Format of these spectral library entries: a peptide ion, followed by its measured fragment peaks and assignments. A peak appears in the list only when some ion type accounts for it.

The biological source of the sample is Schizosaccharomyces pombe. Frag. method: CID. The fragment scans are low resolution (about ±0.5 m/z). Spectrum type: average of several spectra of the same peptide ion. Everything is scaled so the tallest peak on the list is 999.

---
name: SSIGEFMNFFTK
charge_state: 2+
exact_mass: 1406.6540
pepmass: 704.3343
productMz: [248.1,456.0,474.1,542.2,603.1,617.4,621.1,656.3,657.3,660.8,734.2,752.1,787.2,788.2,866.2,934.3,995.2,996.1,1013.3,1063.3,1120.2,1121.3,1160.3,1233.5]
h: [94,189,136,169,166,999,251,436,131,163,140,137,486,173,176,898,77,78,134,199,867,381,235,91]
ann: ["y2+","b5-H2O+","b5+","y4+","b6-H2O+","y10++","b6+","y5+","y5+ isotope","y11++","b7-H2O+","b7+","y6+","y6+ isotope","b8+","y7+","b9-H2O+","b9-NH3+","b9+","y8+","y9+","y9+ isotope","b10+","y10+"]
Reliability: 0.99

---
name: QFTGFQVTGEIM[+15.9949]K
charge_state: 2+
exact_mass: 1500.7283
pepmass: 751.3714
productMz: [407.3,417.1,536.3,564.2,593.3,594.4,613.8,691.4,694.3,695.4,742.2,793.4,794.5,808.5,892.5,909.4,921.4,922.5,1068.6,1078.5,1125.5,1190.6,1226.6,1227.7]
h: [41,43,57,70,142,21,53,24,306,48,999,130,31,22,41,26,131,35,27,24,56,21,79,29]
ann: ["y3+","b4-NH3+","y4+","b5-NH3+","y5+","y5+ isotope","y11++","b6-H2O+","y6+","y6+ isotope","precursor-H2O++","y7+","y7+ isotope","b7+","b8-NH3+","b8+","y8+","y8+ isotope","y9+","b10-NH3+","y10+","b11-H2O+","y11+","y11+ isotope"]
Reliability: 0.99

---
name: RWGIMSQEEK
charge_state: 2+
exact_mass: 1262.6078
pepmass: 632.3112
productMz: [258.2,276.3,387.3,400.4,485.3,496.3,513.3,514.4,516.4,533.4,559.4,644.4,645.4,713.4,731.5,732.5,751.6,752.5,859.5,860.4,921.5,971.5,988.5,989.5,1089.5,1107.6,1117.5,1118.6]
h: [207,157,157,78,224,90,362,102,79,74,72,404,150,134,224,90,188,75,359,147,80,125,999,503,84,80,665,400]
ann: ["y2-H2O+","y2+","y3-H2O+","b3+","a4+","b4-NH3+","b4+","b4+ isotope","y4-NH3+","y4+","b9++","b5+","b5+ isotope","b6-H2O+","b6+","b6+ isotope","y6+","y6+ isotope","b7+","b7+ isotope","y8+","b8-NH3+","b8+","b8+ isotope","y9-H2O+ or a9+","y9+","b9+","b9+ isotope"]
Reliability: 0.99